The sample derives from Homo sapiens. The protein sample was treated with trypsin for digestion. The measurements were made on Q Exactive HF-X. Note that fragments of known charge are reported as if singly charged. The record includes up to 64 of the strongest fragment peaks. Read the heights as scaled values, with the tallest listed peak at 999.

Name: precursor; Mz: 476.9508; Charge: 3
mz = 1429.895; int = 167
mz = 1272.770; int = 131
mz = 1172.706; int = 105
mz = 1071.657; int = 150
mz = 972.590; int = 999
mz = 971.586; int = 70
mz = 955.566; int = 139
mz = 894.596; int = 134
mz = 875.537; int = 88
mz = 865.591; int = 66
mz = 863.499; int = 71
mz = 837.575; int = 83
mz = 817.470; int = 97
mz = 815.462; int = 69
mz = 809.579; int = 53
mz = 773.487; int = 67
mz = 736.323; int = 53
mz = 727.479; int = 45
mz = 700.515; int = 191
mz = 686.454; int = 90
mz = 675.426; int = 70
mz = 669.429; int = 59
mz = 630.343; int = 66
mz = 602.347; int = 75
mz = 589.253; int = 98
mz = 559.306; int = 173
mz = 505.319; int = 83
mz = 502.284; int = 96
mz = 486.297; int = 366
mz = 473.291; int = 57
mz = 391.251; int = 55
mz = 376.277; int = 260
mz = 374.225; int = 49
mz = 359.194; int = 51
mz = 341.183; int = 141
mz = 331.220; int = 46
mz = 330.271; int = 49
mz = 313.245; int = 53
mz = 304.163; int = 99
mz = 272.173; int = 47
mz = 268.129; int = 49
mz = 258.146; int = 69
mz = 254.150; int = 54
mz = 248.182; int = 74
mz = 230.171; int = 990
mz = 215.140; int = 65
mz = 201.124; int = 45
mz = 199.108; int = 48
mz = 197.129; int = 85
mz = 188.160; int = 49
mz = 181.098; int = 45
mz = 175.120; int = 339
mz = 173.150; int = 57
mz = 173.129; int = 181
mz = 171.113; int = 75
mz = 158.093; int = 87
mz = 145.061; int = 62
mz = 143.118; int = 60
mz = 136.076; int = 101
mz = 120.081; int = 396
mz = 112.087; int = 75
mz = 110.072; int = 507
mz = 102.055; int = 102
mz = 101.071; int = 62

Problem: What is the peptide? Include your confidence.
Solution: SGLTVPTSPK(+229.16)GR (prob. 99%)

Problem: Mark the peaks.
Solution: 230.171 [tag ion], 486.297 [y7(2+)], 175.120 [y1], 341.183 [b4-H2O], 686.454 [y4], 158.093 [y1-NH3], 112.087 [immonium R-NH3], 971.586 [y7], 258.146 [b3], 773.487 [y5], 145.061 [b2], 669.429 [y4-NH3], 359.194 [b4]

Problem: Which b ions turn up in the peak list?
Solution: b2, b3 and b4.

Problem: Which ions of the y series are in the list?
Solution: y1, y4, y5 and y7.

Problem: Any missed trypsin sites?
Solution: The missed-cleavage count is 1, with no cut after K10.